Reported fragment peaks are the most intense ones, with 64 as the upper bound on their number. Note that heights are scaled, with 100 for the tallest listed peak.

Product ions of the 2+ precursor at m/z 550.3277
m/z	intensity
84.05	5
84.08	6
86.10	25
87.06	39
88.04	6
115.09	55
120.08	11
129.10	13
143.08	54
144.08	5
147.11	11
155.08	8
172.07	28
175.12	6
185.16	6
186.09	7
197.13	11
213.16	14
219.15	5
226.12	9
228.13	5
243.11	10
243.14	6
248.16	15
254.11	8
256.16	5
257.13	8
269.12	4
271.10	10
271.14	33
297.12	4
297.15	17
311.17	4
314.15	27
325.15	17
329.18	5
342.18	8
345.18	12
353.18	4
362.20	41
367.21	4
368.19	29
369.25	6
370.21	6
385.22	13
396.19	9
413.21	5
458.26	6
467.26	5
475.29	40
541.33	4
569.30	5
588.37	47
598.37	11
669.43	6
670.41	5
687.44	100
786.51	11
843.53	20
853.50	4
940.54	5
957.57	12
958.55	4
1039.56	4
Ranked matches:
#1 AANGVVIINTK 0.99
Mods: none
Elemental formula: C48H86N14O15
Precursor error: +1.0 ppm
Matched intensity: 79%
Backbone bonds with an ion: 9 of 10
Measured neutral mass: 1098.641 Da
Residues whose order the peaks leave open: none
What each peak is:
mz,ion
84.08,immonium K-NH3
86.10,immonium L/I
87.06,immonium N
115.09,a2
129.10,y1-H2O
143.08,b2
144.08,int(NG-CO)
147.11,y1
172.07,int(NG)
185.16,int(VI-CO)
186.09,int(AN)
213.16,int(VI)
228.13,int(IN)
243.11,int(ANG)
248.16,y2
256.16,int(GVV)
257.13,b3
271.14,int(NGV)
297.12,b4-NH3
311.17,int(INT-H2O)
314.15,b4
329.18,int(INT)
342.18,int(ANGV)
345.18,y3-NH3
362.20,y3
369.25,int(GVVI)
370.21,int(NGVV)
385.22,a5
396.19,b5-NH3
413.21,b5
458.26,y4-NH3
475.29,y4
541.33,p-H2O 2+
588.37,y5
669.43,y6-H2O
670.41,y6-NH3
687.44,y6
786.51,y7
843.53,y8
940.54,y9-NH3
957.57,y9

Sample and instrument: The biological source of the sample is Myxococcus xanthus DK 1622. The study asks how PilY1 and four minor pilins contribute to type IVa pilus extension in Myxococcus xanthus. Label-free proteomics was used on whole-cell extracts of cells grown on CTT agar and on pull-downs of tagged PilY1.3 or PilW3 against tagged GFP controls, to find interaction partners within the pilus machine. The digestion used trypsin. Recorded on Q Exactive.